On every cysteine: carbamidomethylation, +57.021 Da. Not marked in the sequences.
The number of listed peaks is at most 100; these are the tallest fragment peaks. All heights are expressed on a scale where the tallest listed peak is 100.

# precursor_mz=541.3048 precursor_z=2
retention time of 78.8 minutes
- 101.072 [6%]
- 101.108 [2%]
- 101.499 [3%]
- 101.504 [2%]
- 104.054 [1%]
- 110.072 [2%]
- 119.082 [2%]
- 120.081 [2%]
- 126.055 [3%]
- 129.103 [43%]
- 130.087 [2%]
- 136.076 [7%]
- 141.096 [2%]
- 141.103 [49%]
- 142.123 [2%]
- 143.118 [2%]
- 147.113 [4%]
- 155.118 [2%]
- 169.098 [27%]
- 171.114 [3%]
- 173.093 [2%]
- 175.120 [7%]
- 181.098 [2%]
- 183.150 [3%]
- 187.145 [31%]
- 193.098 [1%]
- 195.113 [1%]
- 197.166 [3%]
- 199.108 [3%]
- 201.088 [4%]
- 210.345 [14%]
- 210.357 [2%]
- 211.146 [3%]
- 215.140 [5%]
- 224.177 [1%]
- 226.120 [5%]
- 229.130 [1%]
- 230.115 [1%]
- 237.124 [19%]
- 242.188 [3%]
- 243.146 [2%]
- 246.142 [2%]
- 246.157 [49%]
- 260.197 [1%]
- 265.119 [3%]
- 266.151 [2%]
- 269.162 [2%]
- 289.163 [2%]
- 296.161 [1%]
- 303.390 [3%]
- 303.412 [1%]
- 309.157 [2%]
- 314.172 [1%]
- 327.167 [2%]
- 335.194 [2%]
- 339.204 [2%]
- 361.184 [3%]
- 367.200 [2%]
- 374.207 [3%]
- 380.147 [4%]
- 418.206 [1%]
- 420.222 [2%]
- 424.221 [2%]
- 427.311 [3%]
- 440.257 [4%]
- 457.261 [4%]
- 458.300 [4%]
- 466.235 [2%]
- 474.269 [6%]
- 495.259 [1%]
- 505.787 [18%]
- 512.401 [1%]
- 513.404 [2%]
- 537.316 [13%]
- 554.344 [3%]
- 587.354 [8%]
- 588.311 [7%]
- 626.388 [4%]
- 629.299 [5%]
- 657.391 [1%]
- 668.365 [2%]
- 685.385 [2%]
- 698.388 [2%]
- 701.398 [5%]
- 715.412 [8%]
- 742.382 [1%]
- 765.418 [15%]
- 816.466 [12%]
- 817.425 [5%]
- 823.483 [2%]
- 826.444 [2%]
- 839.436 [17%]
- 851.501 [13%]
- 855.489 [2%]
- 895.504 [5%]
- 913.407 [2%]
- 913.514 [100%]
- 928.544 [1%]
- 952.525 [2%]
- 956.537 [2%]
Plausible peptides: {"APPTQILDAR": "99%"}
PTMs: none; Elemental formula: C47H80N14O15; Theoretical neutral mass: 1080.5928 Da; Precursor error: +2.1 ppm; Explained intensity: 50%; Protein match: RT07901p (Dmel\CG13230, A1Z8F3); Peptide ends: one end was not made by the enzyme; Order taken from the database: none
What each peak is:
101.072 → imm(Q)
141.103 → a2
169.098 → b2
171.114 → PT-CO internal
175.120 → y1
181.098 → PT-H2O internal
195.113 → PP internal
199.108 → PT internal
229.130 → y2-NH3
230.115 → TQ internal
246.157 → y2
266.151 → b3
296.161 → PPT internal
309.157 → PTQ-H2O internal
327.167 → PTQ internal
339.204 → a4
361.184 → y3
367.200 → b4
424.221 → PPTQ internal
457.261 → y8++
474.269 → y4
495.259 → b5
505.787 → y9++
587.354 → y5
668.365 → PTQILD internal
698.388 → y6-NH3
715.412 → y6
816.466 → y7
895.504 → y8-H2O
913.514 → y8

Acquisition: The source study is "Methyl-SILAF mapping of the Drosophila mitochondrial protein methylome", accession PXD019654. Species sampled: Drosophila melanogaster. The digestion used trypsin. Peptide fragmentation: HCD.